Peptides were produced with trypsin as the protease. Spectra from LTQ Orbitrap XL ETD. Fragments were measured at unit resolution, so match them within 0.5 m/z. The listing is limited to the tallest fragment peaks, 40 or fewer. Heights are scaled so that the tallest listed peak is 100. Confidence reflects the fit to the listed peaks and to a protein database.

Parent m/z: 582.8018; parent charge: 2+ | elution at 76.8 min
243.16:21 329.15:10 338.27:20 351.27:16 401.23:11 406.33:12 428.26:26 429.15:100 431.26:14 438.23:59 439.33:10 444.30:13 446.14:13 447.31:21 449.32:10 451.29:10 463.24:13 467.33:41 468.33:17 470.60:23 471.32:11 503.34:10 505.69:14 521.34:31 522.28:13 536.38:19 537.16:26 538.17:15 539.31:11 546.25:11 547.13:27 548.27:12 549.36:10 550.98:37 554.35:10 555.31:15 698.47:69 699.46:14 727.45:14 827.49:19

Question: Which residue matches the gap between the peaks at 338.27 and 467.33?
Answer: The gap comes to 129.06. The residue that fits is glutamate (E), residue mass 129.04.

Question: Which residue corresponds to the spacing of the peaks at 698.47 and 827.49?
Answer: The step is 129.02; glutamate (E) has residue mass 129.04 and matches it.

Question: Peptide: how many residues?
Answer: Peptide length = 10 residues.

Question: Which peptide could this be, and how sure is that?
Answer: (-17.03)-QILELFSGM(+15.99)K (0.99)

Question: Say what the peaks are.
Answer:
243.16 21 unassigned
329.15 10 unassigned
338.27 20 b3
351.27 16 y3
401.23 11 unassigned
406.33 12 unassigned
428.26 26 unassigned
429.15 100 unassigned
431.26 14 unassigned
438.23 59 y4
439.33 10 unassigned
444.30 13 unassigned
446.14 13 unassigned
447.31 21 unassigned
449.32 10 b4-H2O
451.29 10 unassigned
463.24 13 unassigned
467.33 41 b4
468.33 17 b4 iso1
470.60 23 unassigned
471.32 11 unassigned
503.34 10 unassigned
505.69 14 unassigned
521.34 31 unassigned
522.28 13 unassigned
536.38 19 unassigned
537.16 26 unassigned
538.17 15 unassigned
539.31 11 unassigned
546.25 11 unassigned
547.13 27 unassigned
548.27 12 unassigned
549.36 10 unassigned
550.98 37 unassigned
554.35 10 unassigned
555.31 15 unassigned
698.47 69 y6
699.46 14 y6 iso1
727.45 14 b6
827.49 19 y7

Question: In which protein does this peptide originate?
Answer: RNA binding protein 1 (Q66XC8), residues 170 to 179; the same sequence is also encoded elsewhere (other genes: 9).

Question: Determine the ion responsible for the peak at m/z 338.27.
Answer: The ion at m/z 338.27 is b3, corresponding to the first 3 residues (QIL), charge 1+.

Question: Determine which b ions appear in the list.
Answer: b3, b4 and b6.

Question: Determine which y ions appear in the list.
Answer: y3, y4, y6 and y7.